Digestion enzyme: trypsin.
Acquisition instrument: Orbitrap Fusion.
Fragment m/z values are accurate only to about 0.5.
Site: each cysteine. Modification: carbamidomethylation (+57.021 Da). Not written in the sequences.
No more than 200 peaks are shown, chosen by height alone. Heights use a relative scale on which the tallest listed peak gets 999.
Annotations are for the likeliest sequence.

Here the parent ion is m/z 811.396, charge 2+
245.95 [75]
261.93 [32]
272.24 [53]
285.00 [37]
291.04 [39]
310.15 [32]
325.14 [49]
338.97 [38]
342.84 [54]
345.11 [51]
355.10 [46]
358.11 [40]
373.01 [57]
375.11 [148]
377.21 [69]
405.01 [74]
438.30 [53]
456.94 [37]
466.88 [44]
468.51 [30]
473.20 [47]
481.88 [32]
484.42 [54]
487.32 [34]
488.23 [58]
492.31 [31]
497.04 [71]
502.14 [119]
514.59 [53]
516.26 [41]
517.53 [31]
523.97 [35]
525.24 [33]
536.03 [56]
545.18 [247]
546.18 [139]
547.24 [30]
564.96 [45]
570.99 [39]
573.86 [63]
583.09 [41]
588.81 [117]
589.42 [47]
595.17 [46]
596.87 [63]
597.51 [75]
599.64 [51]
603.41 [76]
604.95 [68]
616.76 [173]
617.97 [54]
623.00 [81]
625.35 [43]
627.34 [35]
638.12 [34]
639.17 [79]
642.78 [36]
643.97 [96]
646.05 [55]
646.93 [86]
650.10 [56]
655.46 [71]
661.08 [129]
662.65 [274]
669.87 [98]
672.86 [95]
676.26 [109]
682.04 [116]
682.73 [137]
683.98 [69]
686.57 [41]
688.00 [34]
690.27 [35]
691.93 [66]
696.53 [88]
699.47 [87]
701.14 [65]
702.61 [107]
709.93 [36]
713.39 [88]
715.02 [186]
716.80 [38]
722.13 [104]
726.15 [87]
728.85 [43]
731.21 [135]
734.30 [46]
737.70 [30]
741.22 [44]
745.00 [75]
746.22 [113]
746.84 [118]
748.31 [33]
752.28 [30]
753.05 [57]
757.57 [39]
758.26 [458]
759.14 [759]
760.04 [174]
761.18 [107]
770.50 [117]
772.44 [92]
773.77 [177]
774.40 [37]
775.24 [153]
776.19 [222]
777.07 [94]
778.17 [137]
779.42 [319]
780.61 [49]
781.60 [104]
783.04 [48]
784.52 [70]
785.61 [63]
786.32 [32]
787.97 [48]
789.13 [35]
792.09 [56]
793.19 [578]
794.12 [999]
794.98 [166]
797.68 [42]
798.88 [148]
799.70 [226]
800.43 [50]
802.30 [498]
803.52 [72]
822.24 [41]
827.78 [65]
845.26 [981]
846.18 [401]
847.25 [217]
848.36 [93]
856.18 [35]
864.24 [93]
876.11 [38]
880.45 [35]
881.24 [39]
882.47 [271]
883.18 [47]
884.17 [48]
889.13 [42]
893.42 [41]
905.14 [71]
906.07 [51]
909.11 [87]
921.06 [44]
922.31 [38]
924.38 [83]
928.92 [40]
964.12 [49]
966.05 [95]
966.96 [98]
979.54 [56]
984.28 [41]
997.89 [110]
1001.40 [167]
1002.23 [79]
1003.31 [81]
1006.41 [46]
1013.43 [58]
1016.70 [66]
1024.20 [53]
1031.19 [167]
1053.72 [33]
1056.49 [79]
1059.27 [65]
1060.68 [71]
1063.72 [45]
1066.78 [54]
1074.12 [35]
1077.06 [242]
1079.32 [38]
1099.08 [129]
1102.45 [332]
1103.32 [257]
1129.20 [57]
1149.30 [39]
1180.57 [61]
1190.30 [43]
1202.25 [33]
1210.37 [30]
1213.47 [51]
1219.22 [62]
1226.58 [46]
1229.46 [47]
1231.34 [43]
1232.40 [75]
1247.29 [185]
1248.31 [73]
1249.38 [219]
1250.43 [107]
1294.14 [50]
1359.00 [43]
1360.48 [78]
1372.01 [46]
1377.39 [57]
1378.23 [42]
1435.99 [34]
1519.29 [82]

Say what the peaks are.
y2+ +AR 245.95; y3+ +E 375.11; y4+ +L 488.23; y5+ +G 545.18; y7+ +GV 701.14; y8+ +G 758.26; y9+ +S 845.26; y11+ +GV 1001.40; y12+ +T 1102.45; y13+ +M[+15.9949] 1249.38; b4+ 373.01; b9+ 864.24; b14+ 1247.29; y8-NH3+ 741.22; y13-NH3+ 1232.40; b4-H2O+ 355.10; b8-H2O+ 759.14; b12-H2O+ 1059.27; b14-H2O+ 1229.46; a7+ 650.10; precursor-H2O++ 802.30; b8-H2O+ isotope 760.04; y9+ isotope 846.18; y11+ isotope 1002.23; y12+ isotope 1103.32; b14+ isotope 1248.31; y13+ isotope 1250.43

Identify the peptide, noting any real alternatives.
* DGSIM[+15.9949]TGVSGGVGLEAR (high)

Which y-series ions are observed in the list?
y2, y3, y4, y5, y7, y8, y9, y11, y12 and y13.

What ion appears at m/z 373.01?
The peak at m/z 373.01 is assigned to b4+, which represents the first 4 residues (DGSI), charge 1+.